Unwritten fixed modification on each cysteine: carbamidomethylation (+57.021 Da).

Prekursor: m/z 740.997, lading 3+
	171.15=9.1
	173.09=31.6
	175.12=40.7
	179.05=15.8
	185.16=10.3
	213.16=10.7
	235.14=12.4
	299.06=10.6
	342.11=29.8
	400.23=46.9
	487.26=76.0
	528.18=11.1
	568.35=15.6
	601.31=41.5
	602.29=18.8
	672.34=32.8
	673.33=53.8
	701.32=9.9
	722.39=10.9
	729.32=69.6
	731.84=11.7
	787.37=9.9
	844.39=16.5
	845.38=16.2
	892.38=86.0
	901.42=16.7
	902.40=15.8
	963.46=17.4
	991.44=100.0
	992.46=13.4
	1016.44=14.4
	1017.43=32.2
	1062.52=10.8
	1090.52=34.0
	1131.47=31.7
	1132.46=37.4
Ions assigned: 175.12 y1+ +R; 400.23 y3+ +PQ; 487.26 y4+ +S; 601.31 y5+ +N; 672.34 y6+ +A; 787.37 y7+ +D; 844.39 y8+ +G; 901.42 y9+ +G; 1016.44 y10+ +D; 1131.47 y11+ +D; 729.32 b6+; 892.38 b7+ +Y; 991.44 b8+ +V; 1090.52 b9+ +V; 701.32 a6+; 963.46 a8+; 1062.52 a9+
Putative peptide: EDDRNVYVVDDGGDANSPQR
Chance of being right: 99%
Mods: none; Monoisotopic mass: 2219.9679 Da; Intensity explained: 64%; Bonds covered: 13 of 19; Source protein: Lipoprotein (MXAN_0283, Q1DFL0); Location: 48-67; Protein's organism: Myxococcus xanthus; Observed mass: 2219.969 Da

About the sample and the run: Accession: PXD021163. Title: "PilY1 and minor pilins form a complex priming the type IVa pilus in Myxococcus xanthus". The sample was sourced from Myxococcus xanthus DK 1622. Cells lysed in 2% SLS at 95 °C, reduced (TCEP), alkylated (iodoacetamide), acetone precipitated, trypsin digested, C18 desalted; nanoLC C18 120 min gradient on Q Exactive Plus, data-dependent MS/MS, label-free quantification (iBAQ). The sample: strain: DK1622 derivative. The protease here was trypsin.